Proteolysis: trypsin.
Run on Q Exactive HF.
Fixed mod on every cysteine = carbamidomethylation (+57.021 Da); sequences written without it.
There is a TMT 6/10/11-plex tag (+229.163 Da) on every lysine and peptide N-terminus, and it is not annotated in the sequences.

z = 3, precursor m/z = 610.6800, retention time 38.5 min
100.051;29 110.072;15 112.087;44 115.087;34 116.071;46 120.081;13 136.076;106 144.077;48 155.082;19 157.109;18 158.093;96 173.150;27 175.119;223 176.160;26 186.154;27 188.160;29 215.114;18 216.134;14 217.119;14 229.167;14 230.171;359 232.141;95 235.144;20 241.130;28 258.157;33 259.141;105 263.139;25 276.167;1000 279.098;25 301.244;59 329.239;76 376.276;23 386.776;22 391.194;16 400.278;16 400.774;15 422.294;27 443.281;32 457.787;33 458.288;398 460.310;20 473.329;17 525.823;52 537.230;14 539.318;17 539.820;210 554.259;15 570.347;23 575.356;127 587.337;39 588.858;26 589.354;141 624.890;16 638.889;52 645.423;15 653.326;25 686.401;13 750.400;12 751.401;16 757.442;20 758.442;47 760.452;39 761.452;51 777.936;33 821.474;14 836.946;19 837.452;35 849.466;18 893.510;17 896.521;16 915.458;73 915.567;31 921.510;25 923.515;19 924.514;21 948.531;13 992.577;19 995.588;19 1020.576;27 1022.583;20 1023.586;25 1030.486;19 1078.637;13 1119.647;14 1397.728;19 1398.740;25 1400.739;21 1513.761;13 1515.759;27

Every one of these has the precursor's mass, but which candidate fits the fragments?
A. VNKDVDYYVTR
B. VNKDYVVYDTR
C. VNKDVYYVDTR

Best fit: B
Matches among the b and y ions: 11 for A, 18 for B and 14 for C.

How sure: secure
Peak annotations: 112.087 [imm. R-17]; 136.076 [imm. Y]; 157.109 [y1-18]; 158.093 [y1-17]; 175.119 [y1]; 230.171 [whole tag]; 235.144 [YV-28 internal]; 258.157 [y2-18]; 259.141 [y2-17]; 263.139 [YV internal]; 276.167 [y2]; 279.098 [DY internal]; 301.244 [a1]; 329.239 [b1]; 391.194 [y3]; 400.774 [b3^2+]; 443.281 [b2]; 458.288 [b4^2+]; 537.230 [y4-17]; 539.820 [b5^2+]; 554.259 [y4]; 587.337 [NKD internal]; 589.354 [b6^2+]; 638.889 [b7^2+]; 653.326 [y5]; 750.400 [NKDY internal]; 751.401 [y10^2+]; 777.936 [b9^2+]; 915.458 [y7]; 915.567 [b4]; 1030.486 [y8]; 1078.637 [b5]